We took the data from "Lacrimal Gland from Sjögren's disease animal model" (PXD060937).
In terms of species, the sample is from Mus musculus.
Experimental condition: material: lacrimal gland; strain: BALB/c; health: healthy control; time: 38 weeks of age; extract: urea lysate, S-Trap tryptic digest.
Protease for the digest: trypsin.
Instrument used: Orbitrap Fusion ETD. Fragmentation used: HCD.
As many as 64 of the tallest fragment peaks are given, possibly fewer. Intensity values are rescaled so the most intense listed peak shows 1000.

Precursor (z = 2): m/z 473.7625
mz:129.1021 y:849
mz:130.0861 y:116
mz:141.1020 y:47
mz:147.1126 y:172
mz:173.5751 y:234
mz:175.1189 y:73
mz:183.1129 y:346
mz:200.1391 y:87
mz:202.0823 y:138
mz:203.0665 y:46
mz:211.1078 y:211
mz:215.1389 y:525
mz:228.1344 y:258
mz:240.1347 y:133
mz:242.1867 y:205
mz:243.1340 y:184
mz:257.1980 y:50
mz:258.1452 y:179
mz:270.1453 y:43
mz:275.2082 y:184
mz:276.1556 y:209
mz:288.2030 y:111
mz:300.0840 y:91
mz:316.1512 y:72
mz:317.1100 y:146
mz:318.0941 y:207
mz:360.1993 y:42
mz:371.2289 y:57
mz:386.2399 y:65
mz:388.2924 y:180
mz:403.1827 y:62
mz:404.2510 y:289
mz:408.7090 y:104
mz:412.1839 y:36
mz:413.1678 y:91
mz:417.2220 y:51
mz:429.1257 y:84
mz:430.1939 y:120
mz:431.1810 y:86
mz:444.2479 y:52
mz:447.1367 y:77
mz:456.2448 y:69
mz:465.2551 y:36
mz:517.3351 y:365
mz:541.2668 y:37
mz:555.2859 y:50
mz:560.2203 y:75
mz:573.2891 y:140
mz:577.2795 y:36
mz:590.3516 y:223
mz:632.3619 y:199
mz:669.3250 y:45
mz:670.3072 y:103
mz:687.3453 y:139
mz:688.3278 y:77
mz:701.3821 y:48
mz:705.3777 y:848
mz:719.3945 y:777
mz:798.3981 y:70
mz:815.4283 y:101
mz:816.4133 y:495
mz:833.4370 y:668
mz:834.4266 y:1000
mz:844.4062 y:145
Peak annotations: {"y_1": 147.11, "y_2": 276.16, "y_3": 404.25, "y_4": 517.34, "y_5": 632.36, "y_6": 719.39, "y_6++": 360.20, "y_7": 833.44, "y_7++": 417.22, "b_2": 228.13, "b_4": 430.19, "y_1-H2O": 129.10, "y_1-NH3": 130.09, "y_2-H2O": 258.15, "y_3-H2O": 386.24, "y_6-H2O": 701.38, "y_7-H2O": 815.43, "y_7-NH3": 816.41, "y_7-NH3++": 408.71, "b_2-NH3": 211.11, "b_4-H2O": 412.18, "b_4-NH3": 413.17, "a_2": 200.14, "parent-NH3++": 465.26, "int(SDI)": 316.15, "int(NSD)": 317.11, "int(IKE)": 371.23, "int(SDIK)": 444.25}
Proposed peptide: LNSDIKEK (prob. 99%)
Modified residues: none
Monoisotopic mass: 945.5131 Da
Precursor error: -2.8 ppm
Cleavages seen: 7 of 7
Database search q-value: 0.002
Observed mass: 945.510 Da
Termini: one end was not made by the enzyme